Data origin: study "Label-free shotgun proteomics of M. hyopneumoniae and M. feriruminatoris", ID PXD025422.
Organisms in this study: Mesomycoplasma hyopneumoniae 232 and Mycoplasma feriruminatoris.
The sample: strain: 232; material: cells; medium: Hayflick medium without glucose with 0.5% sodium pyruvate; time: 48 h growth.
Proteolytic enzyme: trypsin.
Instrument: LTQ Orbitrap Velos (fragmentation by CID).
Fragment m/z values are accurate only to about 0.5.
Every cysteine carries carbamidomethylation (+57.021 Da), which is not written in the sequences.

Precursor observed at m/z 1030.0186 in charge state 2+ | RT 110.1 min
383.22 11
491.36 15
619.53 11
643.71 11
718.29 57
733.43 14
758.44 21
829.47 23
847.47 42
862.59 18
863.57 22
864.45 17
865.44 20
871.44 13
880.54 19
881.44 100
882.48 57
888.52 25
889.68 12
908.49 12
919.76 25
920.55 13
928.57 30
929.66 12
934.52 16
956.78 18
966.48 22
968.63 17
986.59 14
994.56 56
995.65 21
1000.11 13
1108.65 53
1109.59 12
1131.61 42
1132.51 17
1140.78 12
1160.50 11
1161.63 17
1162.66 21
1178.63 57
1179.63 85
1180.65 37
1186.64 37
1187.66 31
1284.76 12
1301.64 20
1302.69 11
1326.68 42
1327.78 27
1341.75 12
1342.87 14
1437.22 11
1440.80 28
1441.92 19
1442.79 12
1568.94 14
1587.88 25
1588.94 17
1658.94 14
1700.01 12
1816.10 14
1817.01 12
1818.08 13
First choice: IWTAFNFANIYNLENTK
Posterior probability: 0.99
Modified residues: none; Elemental formula: C97H139N23O27; Precursor mass error: +0.8 ppm; Bonds covered: 10 of 16; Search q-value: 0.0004; Observed mass: 2058.023 Da
Peak assignments:
383.22 11 b(3)-H2O
491.36 15 y(4)
619.53 11 unassigned
643.71 11 unassigned
718.29 57 y(6)
733.43 14 b(6)
758.44 21 unassigned
829.47 23 unassigned
847.47 42 unassigned
862.59 18 b(7)-H2O
863.57 22 b(7)-NH3 or y(7)-H2O
864.45 17 unassigned
865.44 20 unassigned
871.44 13 unassigned
880.54 19 b(7) or y(15)++
881.44 100 y(7)
882.48 57 y(7) isotope
888.52 25 unassigned
889.68 12 unassigned
908.49 12 unassigned
919.76 25 unassigned
920.55 13 unassigned
928.57 30 unassigned
929.66 12 unassigned
934.52 16 b(8)-NH3
956.78 18 unassigned
966.48 22 unassigned
968.63 17 unassigned
986.59 14 unassigned
994.56 56 y(8)
995.65 21 y(8) isotope
1000.11 13 unassigned
1108.65 53 y(9)
1109.59 12 y(9) isotope
1131.61 42 unassigned
1132.51 17 unassigned
1140.78 12 unassigned
1160.50 11 unassigned
1161.63 17 b(10)-NH3 or y(10)-H2O
1162.66 21 y(10)-NH3
1178.63 57 b(10)
1179.63 85 y(10)
1180.65 37 y(10) isotope
1186.64 37 unassigned
1187.66 31 unassigned
1284.76 12 unassigned
1301.64 20 unassigned
1302.69 11 unassigned
1326.68 42 y(11)
1327.78 27 y(11) isotope
1341.75 12 b(11)
1342.87 14 unassigned
1437.22 11 unassigned
1440.80 28 y(12)
1441.92 19 y(12) isotope
1442.79 12 unassigned
1568.94 14 b(13)
1587.88 25 y(13)
1588.94 17 y(13) isotope
1658.94 14 y(14)
1700.01 12 unassigned
1816.10 14 unassigned
1817.01 12 unassigned
1818.08 13 unassigned